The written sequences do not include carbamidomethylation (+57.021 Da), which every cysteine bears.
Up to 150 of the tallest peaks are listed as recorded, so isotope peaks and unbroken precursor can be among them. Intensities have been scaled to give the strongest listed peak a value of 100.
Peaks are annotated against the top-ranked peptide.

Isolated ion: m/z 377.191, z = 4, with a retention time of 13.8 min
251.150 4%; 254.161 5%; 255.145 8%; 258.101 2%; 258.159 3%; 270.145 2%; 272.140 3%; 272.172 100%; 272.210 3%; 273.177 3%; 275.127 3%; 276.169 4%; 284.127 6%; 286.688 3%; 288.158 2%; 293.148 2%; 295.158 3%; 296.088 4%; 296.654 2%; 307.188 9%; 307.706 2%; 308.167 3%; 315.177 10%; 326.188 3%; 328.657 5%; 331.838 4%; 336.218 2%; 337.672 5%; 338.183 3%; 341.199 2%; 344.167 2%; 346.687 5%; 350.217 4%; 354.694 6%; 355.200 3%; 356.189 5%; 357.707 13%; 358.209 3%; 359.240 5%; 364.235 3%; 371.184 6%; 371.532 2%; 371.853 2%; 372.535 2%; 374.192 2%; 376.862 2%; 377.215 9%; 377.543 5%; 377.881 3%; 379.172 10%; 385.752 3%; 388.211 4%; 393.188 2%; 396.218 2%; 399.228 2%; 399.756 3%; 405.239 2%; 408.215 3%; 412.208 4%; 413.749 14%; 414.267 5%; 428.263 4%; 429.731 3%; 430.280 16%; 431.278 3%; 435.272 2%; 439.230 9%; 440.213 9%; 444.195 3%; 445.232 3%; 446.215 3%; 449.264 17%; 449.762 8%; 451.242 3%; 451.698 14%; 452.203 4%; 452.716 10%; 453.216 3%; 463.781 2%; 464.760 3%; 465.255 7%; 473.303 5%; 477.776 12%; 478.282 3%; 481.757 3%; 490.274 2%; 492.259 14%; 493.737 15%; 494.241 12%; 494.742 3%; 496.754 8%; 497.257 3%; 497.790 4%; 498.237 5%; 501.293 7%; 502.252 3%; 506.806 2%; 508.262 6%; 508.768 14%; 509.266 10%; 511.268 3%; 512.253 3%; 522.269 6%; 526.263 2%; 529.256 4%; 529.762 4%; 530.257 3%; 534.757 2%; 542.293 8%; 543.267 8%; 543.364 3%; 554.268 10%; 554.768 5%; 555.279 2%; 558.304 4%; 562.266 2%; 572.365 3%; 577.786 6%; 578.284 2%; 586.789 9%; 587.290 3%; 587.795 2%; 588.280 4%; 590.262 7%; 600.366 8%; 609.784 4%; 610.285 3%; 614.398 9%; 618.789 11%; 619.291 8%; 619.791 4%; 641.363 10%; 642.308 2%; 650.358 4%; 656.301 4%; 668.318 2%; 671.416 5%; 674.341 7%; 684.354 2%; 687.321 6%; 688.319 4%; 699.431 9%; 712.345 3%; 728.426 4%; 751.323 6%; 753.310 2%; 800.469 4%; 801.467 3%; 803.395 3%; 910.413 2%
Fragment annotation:
  751.323 y5+
  440.213 y6++ +K
  496.754 y7++ +L
  554.268 y8++ +D
  618.789 y9++ +E
  668.318 y10++ +V
  399.228 b4+
  258.159 y2-CH4SO+
  687.321 y5-CH4SO+
  408.215 y6-CH4SO++
  522.269 y8-CH4SO++
  586.789 y9-CH4SO++
  609.784 y9-H2O++
  451.242 b8-NH3++
  497.257 y7++ isotope
  554.768 y8++ isotope
  587.290 y9-CH4SO++ isotope
  587.795 y9-CH4SO++ 2nd isotope
  610.285 y9-H2O++ isotope
  619.291 y9++ isotope
  619.791 y9++ 2nd isotope
  688.319 y5-CH4SO+ isotope
Best match: AVVEDLKYEHM[Oxidation]R
Reliability: 0.90
Competing matches: none
Modifications: oxidation on M11; Calculated monoisotopic mass: 1504.7344 Da; Explained intensity: 14%; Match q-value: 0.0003; Protein match: Polyribonucleotide nucleotidyltransferase (pnp, Q1DAM1); Position in protein: 296-307; Species: Myxococcus xanthus; Precursor neutral mass: 1504.735 Da; Order not fixed by the main ion series: A1-V2, Y8-R12

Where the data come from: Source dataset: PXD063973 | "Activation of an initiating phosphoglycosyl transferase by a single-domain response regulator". Organism(s): Myxococcus xanthus DK 1622. Recorded for this sample: strain: DK1622 background; material: cells. Peptides were generated by digestion with trypsin. Instrument used: Orbitrap Exploris 480. Fragmentation used: HCD.